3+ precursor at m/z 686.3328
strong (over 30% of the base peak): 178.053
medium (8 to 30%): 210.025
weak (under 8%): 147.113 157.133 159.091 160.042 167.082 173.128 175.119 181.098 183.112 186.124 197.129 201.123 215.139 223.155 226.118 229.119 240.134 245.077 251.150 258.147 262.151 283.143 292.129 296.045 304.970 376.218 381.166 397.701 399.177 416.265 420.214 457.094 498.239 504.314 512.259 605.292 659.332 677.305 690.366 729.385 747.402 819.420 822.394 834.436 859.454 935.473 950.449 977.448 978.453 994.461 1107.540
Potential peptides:
  NFHIFYQLC[Carbamidomethyl]SGADKTQK (very strong, 99%)
PTMs: carbamidomethylation on C9
Calculated mass: 2055.9836 Da
Backbone bonds with an ion: 12 of 16
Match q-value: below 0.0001
Observed mass: 2055.977 Da
Order not fixed by the main ion series: N1-H3, A12-D13, T15-Q16
Fragment ions: 399.177 b3 | 834.436 y8 | 659.332 b5 | 950.449 b7 | 512.259 b4 | 994.461 y9 | 822.394 b6 | 747.402 y7 | 147.113 y1 | 381.166 b3-H2O | 376.218 y3 | 1107.540 y10 | 504.314 y4 | 690.366 y6 | 258.147 y2-NH3 | 978.453 y9-NH3+i | 977.448 y9-NH3 | 729.385 y7-H2O

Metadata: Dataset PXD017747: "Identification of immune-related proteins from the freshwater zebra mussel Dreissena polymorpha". Taxon: Dreissena polymorpha. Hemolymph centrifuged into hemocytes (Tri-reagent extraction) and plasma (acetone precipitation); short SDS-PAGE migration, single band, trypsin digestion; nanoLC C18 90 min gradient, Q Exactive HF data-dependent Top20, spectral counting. Peptides were produced with trypsin as the protease. Spectrometer: Q Exactive HF.